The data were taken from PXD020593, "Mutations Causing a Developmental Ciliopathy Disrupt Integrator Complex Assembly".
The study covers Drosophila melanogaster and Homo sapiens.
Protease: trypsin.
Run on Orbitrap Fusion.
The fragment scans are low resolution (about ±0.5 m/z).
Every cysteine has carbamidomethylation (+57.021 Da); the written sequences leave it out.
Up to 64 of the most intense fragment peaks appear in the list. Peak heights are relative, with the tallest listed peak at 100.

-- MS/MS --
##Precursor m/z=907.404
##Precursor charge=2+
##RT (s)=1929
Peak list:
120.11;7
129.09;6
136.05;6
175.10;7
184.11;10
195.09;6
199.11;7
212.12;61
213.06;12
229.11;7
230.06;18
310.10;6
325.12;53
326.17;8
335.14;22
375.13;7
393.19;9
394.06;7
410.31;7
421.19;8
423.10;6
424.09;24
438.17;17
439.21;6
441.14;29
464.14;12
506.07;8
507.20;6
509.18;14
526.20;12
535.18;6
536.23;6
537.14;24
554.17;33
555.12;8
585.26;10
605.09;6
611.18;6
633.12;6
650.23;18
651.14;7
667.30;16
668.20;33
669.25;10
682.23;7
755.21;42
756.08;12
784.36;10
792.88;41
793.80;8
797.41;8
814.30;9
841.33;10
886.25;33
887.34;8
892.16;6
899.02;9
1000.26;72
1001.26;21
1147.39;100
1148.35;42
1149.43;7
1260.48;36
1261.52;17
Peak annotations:
- imm. F, 120.11
- y1, 175.10
- b2-18, 212.12
- b2, 230.06
- b3-17, 310.10
- y2, 335.14
- b4-18, 423.10
- b4-17, 424.09
- b4, 441.14
- y3, 464.14
- a5, 526.20
- b5-18, 536.23
- b5-17, 537.14
- b5, 554.17
- b5 M+1, 555.12
- y4, 611.18
- b6-17 or y5-18, 650.23
- b6, 667.30
- y5, 668.20
- y5 M+1, 669.25
- y6, 755.21
- y6 M+1, 756.08
- y13(2+), 792.88
- b7-17, 797.41
- b7, 814.30
- y7, 886.25
- y7 M+1, 887.34
- y8, 1000.26
- y8 M+1, 1001.26
- y9, 1147.39
- y9 M+1, 1148.35
- y10, 1260.48
- y10 M+1, 1261.52
Interpretation: DNPNLLFNMSGFECR
Estimated probability: 99%
Next best: none
Chemical formula: C77H116N22O25S2 | Calculated mass: 1812.7923 Da | Explained intensity: 73% | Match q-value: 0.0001 | Protein match: Pre-mRNA-processing-splicing factor 8 (Prp8, A1Z8U0) | Measured neutral mass: 1812.793 Da | Order taken from the database: D1-N2, P3-N4